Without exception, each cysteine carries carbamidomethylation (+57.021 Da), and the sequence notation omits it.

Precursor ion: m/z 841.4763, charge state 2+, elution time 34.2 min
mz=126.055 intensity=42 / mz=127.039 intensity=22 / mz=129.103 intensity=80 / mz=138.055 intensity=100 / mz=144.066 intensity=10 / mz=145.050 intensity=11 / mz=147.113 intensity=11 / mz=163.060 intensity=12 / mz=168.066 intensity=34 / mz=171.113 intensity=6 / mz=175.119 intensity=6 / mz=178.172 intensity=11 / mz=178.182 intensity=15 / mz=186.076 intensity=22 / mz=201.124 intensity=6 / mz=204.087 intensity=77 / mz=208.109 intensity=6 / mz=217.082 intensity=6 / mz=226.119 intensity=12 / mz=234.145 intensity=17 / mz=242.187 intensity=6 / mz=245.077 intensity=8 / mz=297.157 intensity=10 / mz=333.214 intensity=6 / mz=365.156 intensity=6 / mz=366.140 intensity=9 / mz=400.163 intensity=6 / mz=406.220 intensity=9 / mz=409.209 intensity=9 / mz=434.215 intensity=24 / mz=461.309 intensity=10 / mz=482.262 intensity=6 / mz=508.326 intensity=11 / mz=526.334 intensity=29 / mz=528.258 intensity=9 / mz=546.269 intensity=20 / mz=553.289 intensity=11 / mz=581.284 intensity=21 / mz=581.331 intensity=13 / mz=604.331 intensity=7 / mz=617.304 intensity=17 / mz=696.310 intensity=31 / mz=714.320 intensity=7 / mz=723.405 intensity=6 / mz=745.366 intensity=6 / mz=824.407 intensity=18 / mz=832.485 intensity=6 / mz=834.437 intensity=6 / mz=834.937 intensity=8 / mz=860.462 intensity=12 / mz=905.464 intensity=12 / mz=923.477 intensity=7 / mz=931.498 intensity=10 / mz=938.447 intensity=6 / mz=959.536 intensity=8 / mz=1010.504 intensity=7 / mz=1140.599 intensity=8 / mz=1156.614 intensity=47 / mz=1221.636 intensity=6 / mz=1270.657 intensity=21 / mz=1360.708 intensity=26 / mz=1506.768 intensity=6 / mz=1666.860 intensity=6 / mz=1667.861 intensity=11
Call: LGIKNPQAHFDKVSK
Probability correct: 99%
Mods: none
Precursor error: +4.1 ppm
Bond coverage: 10 of 14
Explained peaks: 129.103 y1-H2O, 1156.614 y10, 526.334 b5, 1270.657 y11, 234.145 y2, 860.462 y7, 147.113 y1, 508.326 b5-H2O, 931.498 y8, 461.309 y4, 959.536 b9, 333.214 y3, 1221.636 b11, 723.405 y6, 171.113 b2

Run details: Proteins were subjected to digestion with trypsin. Measured on Orbitrap Fusion Lumos (HCD).